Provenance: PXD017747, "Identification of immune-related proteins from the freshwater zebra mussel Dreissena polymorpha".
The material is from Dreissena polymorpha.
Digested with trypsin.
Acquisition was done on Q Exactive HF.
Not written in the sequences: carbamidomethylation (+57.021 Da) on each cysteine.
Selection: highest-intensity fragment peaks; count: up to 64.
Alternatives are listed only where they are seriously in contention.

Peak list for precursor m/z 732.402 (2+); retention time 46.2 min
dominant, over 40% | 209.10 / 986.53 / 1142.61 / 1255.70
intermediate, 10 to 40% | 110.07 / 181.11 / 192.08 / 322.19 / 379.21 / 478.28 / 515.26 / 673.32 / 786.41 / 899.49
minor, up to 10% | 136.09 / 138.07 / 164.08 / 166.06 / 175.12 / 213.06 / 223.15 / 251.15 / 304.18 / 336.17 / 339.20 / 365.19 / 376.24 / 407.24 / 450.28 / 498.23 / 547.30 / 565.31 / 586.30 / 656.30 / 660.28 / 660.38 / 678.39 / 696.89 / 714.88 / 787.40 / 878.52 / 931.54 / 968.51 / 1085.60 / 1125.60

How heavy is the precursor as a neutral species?
Multiplying (m/z − 1.00728) by 2 gives a neutral mass of 1462.789 Da.

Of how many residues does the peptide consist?
14 residues.

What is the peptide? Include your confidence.
AHLGVSIISAPNER, high, 99%

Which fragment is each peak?
175.12 -> y(1), 515.26 -> y(4), 586.30 -> y(5), 673.32 -> y(6), 786.41 -> y(7), 899.49 -> y(8), 986.53 -> y(9), 1085.60 -> y(10), 1142.61 -> y(11), 1255.70 -> y(12), 696.89 -> y(13)++, 209.10 -> b(2), 322.19 -> b(3), 379.21 -> b(4), 478.28 -> b(5), 565.31 -> b(6), 678.39 -> b(7), 878.52 -> b(9), 498.23 -> y(4)-NH3, 656.30 -> y(6)-NH3, 968.51 -> y(9)-H2O, 1125.60 -> y(11)-NH3, 304.18 -> b(3)-H2O, 547.30 -> b(6)-H2O, 660.38 -> b(7)-H2O, 931.54 -> b(10)-H2O, 181.11 -> a(2), 450.28 -> a(5), 223.15 -> internal HL-CO, 251.15 -> internal HL, 407.24 -> internal HLGV, 110.07 -> immonium H

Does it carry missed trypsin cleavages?
It has none.